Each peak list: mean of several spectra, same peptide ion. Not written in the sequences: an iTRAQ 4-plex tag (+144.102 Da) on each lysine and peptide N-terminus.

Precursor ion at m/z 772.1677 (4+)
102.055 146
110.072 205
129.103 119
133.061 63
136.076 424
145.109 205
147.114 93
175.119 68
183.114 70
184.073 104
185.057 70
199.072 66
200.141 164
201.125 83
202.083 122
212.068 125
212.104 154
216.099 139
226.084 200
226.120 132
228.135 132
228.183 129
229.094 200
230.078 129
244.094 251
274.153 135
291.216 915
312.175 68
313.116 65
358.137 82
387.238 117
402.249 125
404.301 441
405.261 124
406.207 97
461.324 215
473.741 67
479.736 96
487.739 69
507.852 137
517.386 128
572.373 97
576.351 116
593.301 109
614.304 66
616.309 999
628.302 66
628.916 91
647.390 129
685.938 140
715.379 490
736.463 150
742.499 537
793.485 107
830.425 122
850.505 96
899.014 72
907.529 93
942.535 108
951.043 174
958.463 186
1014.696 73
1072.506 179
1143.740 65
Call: EINDVNENLSNNNTNIEKPQILK, very strong
Formula: C123[13C]9H221N36[15N]3O45 | Calculated monoisotopic mass: 3084.6417 Da | Matched intensity: 73% | Residues whose order the peaks leave open: N3-D4, N6-E7, P19-Q20
Explained peaks: b(4) 616.309; y(1) 291.216; y(5) 742.499; b(5) 715.379; y(2) 404.301; NE internal 244.094; cleaved tag 145.109; NN internal 229.094; NE-H2O internal 226.084; b(7) 958.463; b(8) 1072.506; y(14) 2+ 951.043; IN-CO internal 200.141; y(10) 2+ 736.463; imm E 102.055; y(9) 2+ 685.938; NT internal 216.099; y(6) 2+ 507.852; b(1) 274.153; PQ internal 226.120; IN internal 228.135; ND internal 230.078; y(3) 517.386; EK internal 402.249; SN internal 202.083; b(2) 387.238; y(14)-NH3 2+ 942.535; y(11) 2+ 793.485; SN-H2O internal 184.073; y(7) 2+ 572.373; y(12) 2+ 850.505; y(13) 2+ 907.529; y(8) 2+ 628.916; LS internal 201.125; NEN internal 358.137; y(6) 1014.696; y(13)-NH3 2+ 899.014; LS-H2O internal 183.114; y(7) 1143.740

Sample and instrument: In terms of species, the sample is from Plasmodium falciparum. The fragmentation method was HCD.